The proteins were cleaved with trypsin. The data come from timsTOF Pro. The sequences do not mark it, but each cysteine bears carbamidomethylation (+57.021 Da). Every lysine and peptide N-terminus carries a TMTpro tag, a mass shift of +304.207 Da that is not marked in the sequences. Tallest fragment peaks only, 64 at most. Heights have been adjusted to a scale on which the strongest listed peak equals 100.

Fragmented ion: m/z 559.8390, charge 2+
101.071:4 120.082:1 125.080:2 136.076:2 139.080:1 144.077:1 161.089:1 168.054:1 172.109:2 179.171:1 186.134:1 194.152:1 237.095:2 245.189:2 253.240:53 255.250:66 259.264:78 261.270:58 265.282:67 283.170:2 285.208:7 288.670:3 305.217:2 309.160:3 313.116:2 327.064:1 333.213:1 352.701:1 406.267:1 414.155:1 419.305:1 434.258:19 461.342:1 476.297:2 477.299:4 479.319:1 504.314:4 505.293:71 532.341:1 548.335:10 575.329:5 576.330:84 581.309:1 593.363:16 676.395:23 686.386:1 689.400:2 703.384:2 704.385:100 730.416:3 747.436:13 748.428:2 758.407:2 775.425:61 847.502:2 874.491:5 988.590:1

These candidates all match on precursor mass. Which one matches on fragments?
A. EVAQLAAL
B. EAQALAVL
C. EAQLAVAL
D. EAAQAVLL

D, i.e. EAAQAVLL. The counts of b and y ions that match are 1 for A, 3 for B, 2 for C and 7 for D.

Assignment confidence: high, 95%
What each peak is: 101.071 is Imm-Q, 245.189 is y2, 406.267 is a1, 434.258 is b1, 477.299 is a2, 505.293 is b2, 548.335 is a3, 576.330 is b3, 676.395 is a4, 686.386 is b4-H2O, 704.385 is b4, 758.407 is b5-NH3, 775.425 is b5, 874.491 is b6